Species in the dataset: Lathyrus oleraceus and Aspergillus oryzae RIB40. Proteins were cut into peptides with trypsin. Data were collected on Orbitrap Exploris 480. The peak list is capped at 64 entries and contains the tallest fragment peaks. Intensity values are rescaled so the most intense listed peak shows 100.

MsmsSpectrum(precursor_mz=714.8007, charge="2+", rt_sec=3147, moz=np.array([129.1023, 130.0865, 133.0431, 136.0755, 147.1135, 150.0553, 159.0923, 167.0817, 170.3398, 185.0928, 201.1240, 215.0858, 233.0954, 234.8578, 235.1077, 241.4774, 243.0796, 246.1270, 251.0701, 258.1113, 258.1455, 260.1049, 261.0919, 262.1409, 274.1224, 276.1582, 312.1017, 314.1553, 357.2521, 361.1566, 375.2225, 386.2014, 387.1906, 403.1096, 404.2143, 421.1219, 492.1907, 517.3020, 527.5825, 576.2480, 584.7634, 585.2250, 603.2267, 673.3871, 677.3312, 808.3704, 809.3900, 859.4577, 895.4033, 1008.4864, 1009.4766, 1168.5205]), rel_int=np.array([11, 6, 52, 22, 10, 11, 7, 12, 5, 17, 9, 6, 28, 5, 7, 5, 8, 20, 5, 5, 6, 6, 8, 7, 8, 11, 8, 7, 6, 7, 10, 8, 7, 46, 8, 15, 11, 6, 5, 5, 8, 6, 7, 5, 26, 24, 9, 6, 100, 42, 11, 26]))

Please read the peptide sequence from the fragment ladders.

A precursor at m/z 714.8007 with charge 2+ means a neutral mass of 1427.587 Da.

y series, read from the C-terminus, starting from water plus a proton (19.018):
y1 147.1135: +128.0957 = K
y2 276.1582: +129.0447 = E
y3 404.2143: +128.0561 = Q
y4 517.3020: +113.0877 = L/I
y5 677.3312: +160.0292 = C(+57.02)
y6 808.3704: +131.0392 = M
y7 895.4033: +87.0329 = S
y8 1008.4864: +113.0831 = L/I
y9 1168.5205: +160.0341 = C(+57.02)
Step from the last y ion to MH+: 260.07 = perhaps E + M (order unknown)

b series | from N-terminus | start H+ (1.007):
b2 261.0919: +260.0846 = perhaps E + M (order unknown)
b3 421.1219: +160.0300 = C(+57.02)

So far the sequence reads [gap 260.0846]C(cam)LSMC(cam)LQEK, with masses in place of the unread parts. L is written for L/I.

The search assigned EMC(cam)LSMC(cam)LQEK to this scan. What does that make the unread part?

EM weighs 260.083, for the gap of 260.0846.
Its calculated mass is 1427.592 Da, and the precursor gives 1427.587.

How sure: 99%
Annotated peaks: 129.1023: y1-H2O; 130.0865: y1-NH3; 133.0431: immonium C(cam); 147.1135: y1; 201.1240: internal LS; 233.0954: a2; 243.0796: b2-H2O; 246.1270: internal C(cam)L-CO; 258.1113: internal QE; 258.1455: y2-H2O; 261.0919: b2; 274.1224: internal C(cam)L; 276.1582: y2; 361.1566: internal C(cam)LS; 386.2014: y3-H2O; 387.1906: y3-NH3; 403.1096: b3-H2O; 404.2143: y3; 421.1219: b3; 517.3020: y4; 576.2480: y9-NH3 2+; 584.7634: y9 2+; 603.2267: b5-H2O; 677.3312: y5; 808.3704: y6; 895.4033: y7; 1008.4864: y8; 1168.5205: y9